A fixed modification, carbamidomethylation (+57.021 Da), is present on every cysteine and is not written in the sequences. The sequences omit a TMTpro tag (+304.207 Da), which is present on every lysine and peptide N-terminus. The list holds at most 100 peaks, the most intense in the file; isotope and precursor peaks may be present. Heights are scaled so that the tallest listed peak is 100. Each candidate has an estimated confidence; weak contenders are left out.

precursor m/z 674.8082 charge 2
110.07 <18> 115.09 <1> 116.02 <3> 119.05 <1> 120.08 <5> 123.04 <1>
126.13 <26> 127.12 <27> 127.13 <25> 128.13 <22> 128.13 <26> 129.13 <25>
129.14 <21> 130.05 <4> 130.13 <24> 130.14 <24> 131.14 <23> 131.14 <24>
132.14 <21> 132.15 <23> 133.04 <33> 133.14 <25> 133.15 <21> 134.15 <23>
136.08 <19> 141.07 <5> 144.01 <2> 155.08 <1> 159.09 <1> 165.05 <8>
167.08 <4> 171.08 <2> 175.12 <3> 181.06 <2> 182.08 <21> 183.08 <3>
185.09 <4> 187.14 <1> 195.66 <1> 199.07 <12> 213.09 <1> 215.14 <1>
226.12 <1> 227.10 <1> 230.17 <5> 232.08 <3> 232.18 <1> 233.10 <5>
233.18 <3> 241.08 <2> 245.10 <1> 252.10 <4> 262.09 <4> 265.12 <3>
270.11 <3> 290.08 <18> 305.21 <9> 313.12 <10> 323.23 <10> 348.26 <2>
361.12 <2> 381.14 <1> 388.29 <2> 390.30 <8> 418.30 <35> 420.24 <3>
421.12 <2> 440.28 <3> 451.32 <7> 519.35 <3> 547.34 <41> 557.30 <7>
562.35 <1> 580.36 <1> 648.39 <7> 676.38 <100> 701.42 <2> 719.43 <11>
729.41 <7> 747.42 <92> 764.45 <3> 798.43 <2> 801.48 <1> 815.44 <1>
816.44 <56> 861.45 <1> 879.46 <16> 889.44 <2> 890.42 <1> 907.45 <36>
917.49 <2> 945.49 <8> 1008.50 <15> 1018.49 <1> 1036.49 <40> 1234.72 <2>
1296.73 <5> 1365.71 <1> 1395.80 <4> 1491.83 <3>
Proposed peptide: IEEACEMY
Confidence in the match: 0.99
Mass error: +0.5 ppm; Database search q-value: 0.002; From protein: Beta-soluble NSF attachment protein (Napb, P85969); Position in protein: 38-45; Observed mass: 1347.602 Da
Labelled peaks: 126.13 = reporter ion, 127.12 = reporter ion, 127.13 = reporter ion, 128.13 = reporter ion, 128.13 = reporter ion, 129.13 = reporter ion, 129.14 = reporter ion, 130.13 = reporter ion, 130.14 = reporter ion, 131.14 = reporter ion, 131.14 = reporter ion, 132.14 = reporter ion, 132.15 = reporter ion, 133.04 = Imm-C(cam), 133.14 = reporter ion, 133.15 = reporter ion, 134.15 = reporter ion, 136.08 = Imm-Y, 182.08 = y1+, 232.08 = internal AC, 262.09 = internal CE-CO, 290.08 = internal CE, 305.21 = intact tag, 313.12 = y2+, 361.12 = internal EAC, 390.30 = a1+, 418.30 = b1+, 421.12 = internal CEM, 519.35 = a2+, 547.34 = b2+, 648.39 = a3+, 719.43 = a4+, 729.41 = b4-H2O+, 747.42 = b4+, 879.46 = a5+, 889.44 = b5-H2O+, 907.45 = b5+, 1008.50 = a6+, 1018.49 = b6-H2O+, 1036.49 = b6+

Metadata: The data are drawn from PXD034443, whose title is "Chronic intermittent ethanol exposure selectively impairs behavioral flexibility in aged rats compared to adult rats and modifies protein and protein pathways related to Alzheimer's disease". Organism: Rattus norvegicus. Experimental condition: material: hippocampus; time: young adult (8 weeks old at start); tmt mix: ethanol gavage and water gavage rats; fraction: 6. Protease for the digest: trypsin. MS/MS acquired on Q Exactive HF.